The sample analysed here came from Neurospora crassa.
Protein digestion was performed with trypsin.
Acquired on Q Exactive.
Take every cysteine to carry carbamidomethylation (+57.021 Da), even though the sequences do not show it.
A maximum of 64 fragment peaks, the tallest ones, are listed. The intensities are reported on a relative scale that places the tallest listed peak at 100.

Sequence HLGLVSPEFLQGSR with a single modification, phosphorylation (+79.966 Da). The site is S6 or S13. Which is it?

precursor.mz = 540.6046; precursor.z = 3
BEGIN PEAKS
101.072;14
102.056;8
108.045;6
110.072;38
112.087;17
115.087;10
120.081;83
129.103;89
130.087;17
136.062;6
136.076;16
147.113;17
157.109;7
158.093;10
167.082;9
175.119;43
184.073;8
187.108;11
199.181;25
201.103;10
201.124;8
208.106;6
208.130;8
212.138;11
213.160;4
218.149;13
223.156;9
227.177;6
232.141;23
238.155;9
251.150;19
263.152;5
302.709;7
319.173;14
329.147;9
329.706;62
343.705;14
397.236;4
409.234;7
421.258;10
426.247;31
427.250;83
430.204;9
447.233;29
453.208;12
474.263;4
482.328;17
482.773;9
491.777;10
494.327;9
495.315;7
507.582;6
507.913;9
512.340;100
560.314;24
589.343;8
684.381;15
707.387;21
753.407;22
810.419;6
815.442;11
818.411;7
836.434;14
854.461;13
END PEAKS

S6 bears the modification, and the peptide is HLGLVS(ph)PEFLQGSR. The assignment to S6 agrees with y(4) at 447.233, y(5) at 560.314 and y(6) at 707.387, while the assignment to S13 does not.

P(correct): 0.99
Peak identities:
101.072	Imm-Q
102.056	Imm-E
110.072	Imm-H
112.087	Imm-R-17
120.081	Imm-F
157.109	y(1)-18
158.093	y(1)-17
175.119	y(1)
223.156	a(2)
251.150	b(2)
319.173	y(3)
343.705	b(7)-98(2+)
421.258	b(4)
430.204	y(4)-17
447.233	y(4)
560.314	y(5)
589.343	b(6)-98
707.387	y(6)
815.442	b(8)-98
818.411	y(7)-18
836.434	y(7)